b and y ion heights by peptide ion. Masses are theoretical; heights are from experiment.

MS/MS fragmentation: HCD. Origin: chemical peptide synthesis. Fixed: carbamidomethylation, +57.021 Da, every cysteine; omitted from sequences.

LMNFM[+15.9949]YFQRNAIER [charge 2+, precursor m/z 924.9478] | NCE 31
175.119 999 y1
245.132 82 b2
304.162 86 y2
359.175 371 b3
488.283 134 y4
506.243 81 b4
598.812 247 y9^2
602.326 136 y5

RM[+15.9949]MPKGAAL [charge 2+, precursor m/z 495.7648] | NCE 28
132.102 126 y1
203.139 444 y2
274.176 45 y3
304.144 80 b2
330.670 88 b5^2
331.198 66 y4
359.180 156 b6^2
394.699 854 b7^2
430.217 999 b8^2
435.184 794 b3
459.293 44 y5
532.237 84 b4
660.332 440 b5
687.386 26 y7
717.353 159 b6
788.391 236 b7
834.421 34 y8
859.428 43 b8

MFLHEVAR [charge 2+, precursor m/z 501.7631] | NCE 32
175.119 200 y1
246.156 66 y2
279.116 473 b2
306.167 874 y5^2
345.224 199 y3
362.709 518 y6^2
392.200 51 b3
436.243 305 y7^2
474.267 617 y4
529.259 53 b4
611.326 999 y5
658.302 40 b5
724.410 694 y6
757.370 21 b6
828.407 12 b7
871.478 237 y7

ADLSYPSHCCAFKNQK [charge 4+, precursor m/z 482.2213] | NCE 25
147.113 14 y1
187.071 201 b2
300.155 26 b3
387.187 6 b4
389.214 18 y3
427.194 7 y10^3
436.201 19 b8^2
459.545 360 y11^3
513.899 320 y12^3
517.309 14 y4
528.242 7 y8^2
542.910 238 y13^3
580.605 363 y14^3
596.771 61 y9^2
618.947 117 y15^3
640.287 73 y10^2
664.378 13 y5
688.814 999 y11^2
770.345 203 y12^2
813.861 353 y13^2
1055.476 6 y8

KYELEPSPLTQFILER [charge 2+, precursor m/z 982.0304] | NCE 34
175.119 133 y1
292.166 88 b2
304.162 32 y2
417.246 59 y3
421.208 160 b3
530.330 42 y4
534.292 110 b4
558.824 46 y9^2
602.340 9 y10^2
650.867 21 y11^2
663.335 195 b5
677.398 51 y5
760.388 16 b6
805.457 45 y6
847.420 24 b7
906.504 60 y7
1019.588 19 y8
1057.556 7 b9
1116.641 182 y9
1203.673 80 y10
1300.726 999 y11
1429.769 93 y12
1542.853 24 y13

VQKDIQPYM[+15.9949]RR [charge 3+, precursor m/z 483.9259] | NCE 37
175.119 800 y1
228.134 346 b2
331.220 106 y2
369.689 276 y5^2
433.719 110 y6^2
471.256 54 b4
490.261 844 y7^2
547.774 999 y8^2
611.822 799 y9^2
641.319 43 y4
675.851 269 y10^2
738.372 173 y5

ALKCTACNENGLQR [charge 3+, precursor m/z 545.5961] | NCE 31
175.119 244 y1
185.128 181 b2
287.655 43 b5^2
303.178 282 y2
323.173 71 b6^2
403.188 46 b7^2
416.262 113 y3
460.210 33 b8^2
473.283 782 y4
495.725 45 y8^2
524.731 96 b9^2
574.302 179 b5
587.326 999 y5
645.339 296 b6
661.782 43 y11^2
716.369 345 y6
725.830 408 y12^2
782.372 39 y13^2
805.370 138 b7
830.411 399 y7
919.412 87 b8
990.442 170 y8
1048.455 22 b9
1061.479 25 y9
1162.527 44 y10
1322.558 29 y11

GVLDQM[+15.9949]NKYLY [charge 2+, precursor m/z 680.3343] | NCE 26
157.097 228 b2
182.081 999 y1
270.181 161 b3
295.165 682 y2
385.208 87 b4
451.724 199 b8^2
458.229 51 y3
488.234 61 y7^2
513.267 34 b5
533.255 416 b9^2
545.747 28 y8^2
586.324 61 y4
589.797 232 b10^2
602.289 216 y9^2
660.302 42 b6
700.366 103 y5
774.345 29 b7
847.402 183 y6
902.440 309 b8
975.460 101 y7
1090.487 294 y8
1178.587 270 b10
1203.571 110 y9

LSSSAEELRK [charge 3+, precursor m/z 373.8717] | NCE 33
147.113 152 y1
201.123 161 b2
208.653 26 y3^2
273.174 19 y4^2
303.214 147 y2
337.695 110 y5^2
373.214 449 y6^2
416.298 496 y3
416.730 539 y7^2
460.246 383 y8^2
503.762 286 y9^2
545.341 691 y4
674.383 999 y5
745.420 807 y6
832.452 684 y7
919.484 73 y8

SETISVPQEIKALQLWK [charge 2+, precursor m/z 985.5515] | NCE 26
147.113 20 y1
318.130 84 b3
333.192 77 y2
431.214 47 b4
518.246 47 b5
677.398 355 y11^2
687.419 27 y5
726.932 34 y12^2
770.448 113 y13^2
826.990 30 y14^2
877.514 99 y15^2
1353.789 999 y11
1539.889 30 y13

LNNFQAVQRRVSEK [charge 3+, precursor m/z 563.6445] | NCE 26
147.113 127 y1
228.134 194 b2
342.177 26 b3
536.288 23 b9^2
536.815 57 y9^2
600.844 225 y10^2
674.378 229 y11^2
731.400 999 y12^2
771.910 109 b13^2
788.421 732 y13^2

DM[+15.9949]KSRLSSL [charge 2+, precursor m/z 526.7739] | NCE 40
132.102 296 y1
219.134 247 y2
263.070 35 b2
374.195 25 b6^2
395.743 125 y7^2
469.260 106 y8^2
575.351 102 y5
634.298 38 b5
662.383 999 y6
790.478 719 y7

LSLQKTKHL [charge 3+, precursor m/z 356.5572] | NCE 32
132.102 228 y1
201.123 310 b2
269.161 999 y2
377.732 80 y6^2
397.256 102 y3
434.274 127 y7^2
468.785 122 b8^2
477.790 221 y8^2
498.303 254 y4
626.398 450 y5
754.457 192 y6